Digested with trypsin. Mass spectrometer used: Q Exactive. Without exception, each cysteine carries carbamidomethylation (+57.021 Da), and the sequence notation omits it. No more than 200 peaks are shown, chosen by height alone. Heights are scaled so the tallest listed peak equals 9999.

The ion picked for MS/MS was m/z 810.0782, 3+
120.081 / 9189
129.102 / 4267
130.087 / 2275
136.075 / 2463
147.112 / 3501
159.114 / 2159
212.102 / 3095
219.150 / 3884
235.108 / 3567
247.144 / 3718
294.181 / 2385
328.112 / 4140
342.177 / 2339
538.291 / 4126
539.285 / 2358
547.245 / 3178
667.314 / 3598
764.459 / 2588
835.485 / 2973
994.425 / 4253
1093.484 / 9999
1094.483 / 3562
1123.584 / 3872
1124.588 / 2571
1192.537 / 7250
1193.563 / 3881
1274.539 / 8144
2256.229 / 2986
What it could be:
1. LHNNTSPDDVVICQALLDYIK [0.90]
Modified residues: only the fixed ones
Molecular formula: C106H170N28O35S
Monoisotopic mass: 2427.2104 Da
Error: +1.0 ppm
Share of listed intensity explained: 58%
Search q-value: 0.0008
Fragment assignments:
* 129.10 = y1-H2O
* 130.09 = y1-NH3
* 136.08 = Imm-Y
* 147.11 = y1
* 328.11 = internal-PDD
* 538.29 = y4
* 547.25 = b10 2+
* 667.31 = b6
* 764.46 = y6
* 835.49 = y7
* 994.43 = b9
* 1093.48 = b10
* 1094.48 = b10 13C
* 1123.58 = y9
* 1124.59 = y9 13C
* 1192.54 = b11